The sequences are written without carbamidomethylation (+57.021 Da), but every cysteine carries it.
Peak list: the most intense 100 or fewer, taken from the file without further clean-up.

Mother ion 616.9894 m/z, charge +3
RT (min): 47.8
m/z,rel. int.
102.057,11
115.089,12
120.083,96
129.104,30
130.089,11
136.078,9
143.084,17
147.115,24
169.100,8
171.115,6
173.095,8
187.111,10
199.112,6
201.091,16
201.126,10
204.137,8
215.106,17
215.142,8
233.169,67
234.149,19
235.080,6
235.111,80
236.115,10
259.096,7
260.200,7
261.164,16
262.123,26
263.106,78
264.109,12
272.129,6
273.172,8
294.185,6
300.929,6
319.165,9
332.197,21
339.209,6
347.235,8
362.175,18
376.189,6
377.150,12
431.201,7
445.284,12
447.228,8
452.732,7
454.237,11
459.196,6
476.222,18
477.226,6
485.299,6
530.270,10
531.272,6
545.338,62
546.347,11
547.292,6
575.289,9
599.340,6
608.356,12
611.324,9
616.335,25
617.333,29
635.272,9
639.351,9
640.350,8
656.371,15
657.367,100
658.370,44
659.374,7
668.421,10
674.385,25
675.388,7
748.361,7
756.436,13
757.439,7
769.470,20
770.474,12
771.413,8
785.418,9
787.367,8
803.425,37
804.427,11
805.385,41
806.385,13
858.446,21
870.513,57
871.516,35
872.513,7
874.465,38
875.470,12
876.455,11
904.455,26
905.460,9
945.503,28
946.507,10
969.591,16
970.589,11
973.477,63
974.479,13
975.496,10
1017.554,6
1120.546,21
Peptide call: DDKFELGVAAEEPTISK
Certainty: 99%
Also possible: nothing close
Modifications: none; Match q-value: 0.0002; Neutral mass: 1847.946 Da
Peak labels: imm(F) at 120.083, y5 at 545.338, b7 at 805.385, y8 at 874.465, y7 at 803.425, y1-H2O at 129.104, y9 at 945.503, b8 at 904.455, y6 at 674.385, y1 at 147.115, y2 at 234.149, y6-H2O at 656.371, b7 isotope at 806.385, y8 isotope at 875.470, y7 isotope at 804.427, imm(E) at 102.057, a8 at 876.455, y1-NH3 at 130.089, y9 isotope at 946.507, b9 at 975.496, b5 at 635.272, b8 isotope at 905.460, y7-H2O at 785.418, y5²⁺ at 273.172, y3 at 347.235, b7-H2O at 787.367, y6 isotope at 675.388, b8²⁺ at 452.732, b6 at 748.361, AAE internal at 272.129
Likely also present: VDFNVPLQDGK/2 at m/z 616.33, with y2 at 204.137, b2 at 215.106, y3 at 319.165, b3 at 362.175, y4 at 447.228, b4 at 476.222, b5 at 575.289, y6 at 657.367, y7 at 756.436, y9 at 1017.554

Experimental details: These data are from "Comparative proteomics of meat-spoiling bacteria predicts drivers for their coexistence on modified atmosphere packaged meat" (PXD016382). Experimental condition: material: bacterial cells; medium: meat simulation medium; time: exponential growth phase. Digestion enzyme: trypsin. Instrument: Q Exactive HF-X; fragmentation: HCD.